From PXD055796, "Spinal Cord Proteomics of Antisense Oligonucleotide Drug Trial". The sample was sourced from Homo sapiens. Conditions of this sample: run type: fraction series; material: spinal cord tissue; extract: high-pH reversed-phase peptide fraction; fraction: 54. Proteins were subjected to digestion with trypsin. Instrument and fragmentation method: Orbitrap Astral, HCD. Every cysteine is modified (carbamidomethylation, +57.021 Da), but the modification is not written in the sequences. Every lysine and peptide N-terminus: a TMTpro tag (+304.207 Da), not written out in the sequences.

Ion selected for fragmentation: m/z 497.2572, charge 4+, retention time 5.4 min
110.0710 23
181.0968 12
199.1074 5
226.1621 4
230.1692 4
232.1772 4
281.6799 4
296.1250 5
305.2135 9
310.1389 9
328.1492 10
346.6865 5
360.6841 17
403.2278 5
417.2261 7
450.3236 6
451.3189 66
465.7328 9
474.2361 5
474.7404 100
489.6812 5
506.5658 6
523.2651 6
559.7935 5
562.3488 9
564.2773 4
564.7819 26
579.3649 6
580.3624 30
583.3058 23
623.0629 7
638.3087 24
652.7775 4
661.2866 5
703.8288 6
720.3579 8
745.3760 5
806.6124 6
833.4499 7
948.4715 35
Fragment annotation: y1 +K at 451.32, y1^2 at 226.16, y2 +E at 580.36, b2 +YD at 583.31, b3 +H at 720.36, b3^2 at 360.68, b4 +L at 833.45, b4^2 at 417.23, b5 +D at 948.47, b5^2 at 474.74, b6^2 +P at 523.27, b8^2 +TE at 638.31, b9^2 +M at 703.83, y2-18 at 562.35, y2-18^2 at 281.68, b5-18^2 at 465.73, b7-18^2 at 564.78, internal PT-18 at 181.10, internal PT at 199.11, internal PTE-18 at 310.14, internal PTE at 328.15, imm(H) at 110.07, tag ion at 305.21
Best hit: YDHLDPTEMEK (very strong)
Elemental formula: C75[13C]14H138N16[15N]4O28S | Precursor mass error: -3.2 ppm | Intensity explained: 84% | Cleavages seen: 8 of 10 | Neutral mass: 1985.000 Da